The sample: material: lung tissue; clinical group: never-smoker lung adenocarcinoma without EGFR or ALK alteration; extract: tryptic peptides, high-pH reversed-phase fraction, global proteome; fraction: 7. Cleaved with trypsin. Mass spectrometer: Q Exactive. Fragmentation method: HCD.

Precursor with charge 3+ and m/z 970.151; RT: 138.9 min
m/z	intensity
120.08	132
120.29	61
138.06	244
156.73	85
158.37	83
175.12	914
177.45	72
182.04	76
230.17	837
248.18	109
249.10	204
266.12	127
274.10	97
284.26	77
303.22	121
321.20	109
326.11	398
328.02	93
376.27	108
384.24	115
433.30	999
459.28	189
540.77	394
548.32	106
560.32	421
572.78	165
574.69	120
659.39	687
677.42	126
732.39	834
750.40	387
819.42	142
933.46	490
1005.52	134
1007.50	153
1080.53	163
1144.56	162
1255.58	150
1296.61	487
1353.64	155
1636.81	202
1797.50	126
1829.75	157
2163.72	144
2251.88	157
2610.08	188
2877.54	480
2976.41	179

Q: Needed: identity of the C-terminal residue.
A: Lysine, K.

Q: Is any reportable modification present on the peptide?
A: Yes. Reportable: a TMT 6/10/11-plex tag on the N-terminus, carbamidomethylation on C5, oxidation on W18 and a TMT 6/10/11-plex tag on K21.

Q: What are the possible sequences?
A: (tmt)-TQTVC(cam)NFTDGALVQHQEW(ox)DGK(tmt) 90%

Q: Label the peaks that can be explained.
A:
imm F	120.08
tag ion	230.17
internal QH	266.12
internal TDG	274.10
a1	303.22
y1	376.27
y2	433.30
b2	459.28
y3	548.32
b3	560.32
y7^2	572.78
b4	659.39
y4-H2O	732.39
y4	750.40
b5	819.42
b6	933.46
y6	1007.50
b7	1080.53
y7	1144.56
y8-NH3	1255.58
b9	1296.61
b10	1353.64
b13	1636.81

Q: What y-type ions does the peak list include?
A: y1, y2, y3, y4, y6 and y7.